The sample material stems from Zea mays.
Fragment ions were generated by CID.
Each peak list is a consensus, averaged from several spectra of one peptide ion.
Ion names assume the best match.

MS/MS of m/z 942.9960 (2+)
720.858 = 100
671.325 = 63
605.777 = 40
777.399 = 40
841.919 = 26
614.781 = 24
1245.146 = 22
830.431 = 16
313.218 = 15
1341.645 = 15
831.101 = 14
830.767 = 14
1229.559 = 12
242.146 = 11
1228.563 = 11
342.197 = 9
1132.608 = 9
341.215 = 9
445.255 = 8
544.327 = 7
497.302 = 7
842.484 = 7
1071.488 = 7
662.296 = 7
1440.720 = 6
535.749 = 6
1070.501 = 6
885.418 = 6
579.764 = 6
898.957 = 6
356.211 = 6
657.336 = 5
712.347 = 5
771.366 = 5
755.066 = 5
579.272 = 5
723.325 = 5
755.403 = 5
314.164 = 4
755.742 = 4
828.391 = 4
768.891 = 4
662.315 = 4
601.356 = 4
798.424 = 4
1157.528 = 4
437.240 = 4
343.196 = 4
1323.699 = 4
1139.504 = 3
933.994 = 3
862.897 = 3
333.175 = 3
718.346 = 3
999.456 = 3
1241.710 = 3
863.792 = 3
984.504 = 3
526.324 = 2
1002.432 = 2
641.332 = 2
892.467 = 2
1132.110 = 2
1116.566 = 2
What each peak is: a4 (313.218), b16 (1341.645), b15 iso1 (1229.559), b15 (1228.563), b4 (341.215), y4 (445.255), y5 (544.327), b6 (497.302), b13 iso1 (1071.488), b17 (1440.720), b13 (1070.501), b10 (885.418), b7 (657.336), b8 (771.366), y3-H2O (314.164), b9 (828.391), b14 (1157.528), b14-H2O (1139.504), parent-H2O++ (933.994), b12 (999.456), y5-H2O (526.324)
Peptide: IGVAGVC[Carbamidomethyl]NGGGGASALVLELA
ID confidence: near certain, 99%
Other candidates: none close
Mods: carbamidomethylation on C7; Chemical formula: C80H137N23O27S; Calculated monoisotopic mass: 1883.9775 Da; Share of listed intensity explained: 22%; Cleavages seen: 12 of 20; Stretches of unproven order: I1-A4, G5-V6, L18-A21